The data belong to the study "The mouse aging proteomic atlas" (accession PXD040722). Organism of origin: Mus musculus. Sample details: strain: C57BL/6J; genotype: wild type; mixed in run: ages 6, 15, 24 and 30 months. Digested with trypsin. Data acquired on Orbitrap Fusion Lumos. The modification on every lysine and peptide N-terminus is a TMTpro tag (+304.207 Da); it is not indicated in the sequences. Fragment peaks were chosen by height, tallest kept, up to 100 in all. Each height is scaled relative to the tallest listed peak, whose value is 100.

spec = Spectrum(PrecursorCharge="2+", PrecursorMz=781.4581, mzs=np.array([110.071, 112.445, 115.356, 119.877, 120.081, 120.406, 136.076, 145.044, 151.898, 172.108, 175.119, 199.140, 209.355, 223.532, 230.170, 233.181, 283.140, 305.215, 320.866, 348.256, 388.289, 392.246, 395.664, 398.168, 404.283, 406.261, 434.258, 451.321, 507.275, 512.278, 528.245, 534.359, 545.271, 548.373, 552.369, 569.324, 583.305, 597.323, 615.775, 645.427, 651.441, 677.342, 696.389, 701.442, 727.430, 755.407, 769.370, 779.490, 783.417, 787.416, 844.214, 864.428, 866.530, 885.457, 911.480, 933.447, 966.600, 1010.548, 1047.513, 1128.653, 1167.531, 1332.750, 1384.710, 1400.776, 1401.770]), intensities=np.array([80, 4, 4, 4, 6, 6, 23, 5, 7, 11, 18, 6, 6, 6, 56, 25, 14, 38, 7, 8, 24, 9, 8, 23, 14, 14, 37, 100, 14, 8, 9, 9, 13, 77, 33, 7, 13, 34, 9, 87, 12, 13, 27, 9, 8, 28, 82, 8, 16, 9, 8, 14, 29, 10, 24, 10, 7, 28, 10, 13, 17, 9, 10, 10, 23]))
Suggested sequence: EYVSQVTK (firm, 99%)
Modifications: only the fixed ones | Molecular formula: C58[13C]14H118N12[15N]4O21 | Theoretical neutral mass: 1560.9009 Da | Precursor mass error: +0.5 ppm | Intensity explained: 35% | Bond coverage: 7 of 7 | Protein: Ubiquitin carboxyl-terminal hydrolase 38 (Usp38, Q8BW70) | Protein's organism: Mus musculus | Measured neutral mass: 1560.902 Da
Peak identities: immonium Y at 136.08, whole tag at 305.22, a1 at 406.26, b1 at 434.26, y1 at 451.32, y2-H2O at 534.36, y2 at 552.37, a2 at 569.32, b2 at 597.32, y3 at 651.44, b3 at 696.39, y4 at 779.49, b4 at 783.42, y5 at 866.53, b5 at 911.48, b6 at 1010.55, y7 at 1128.65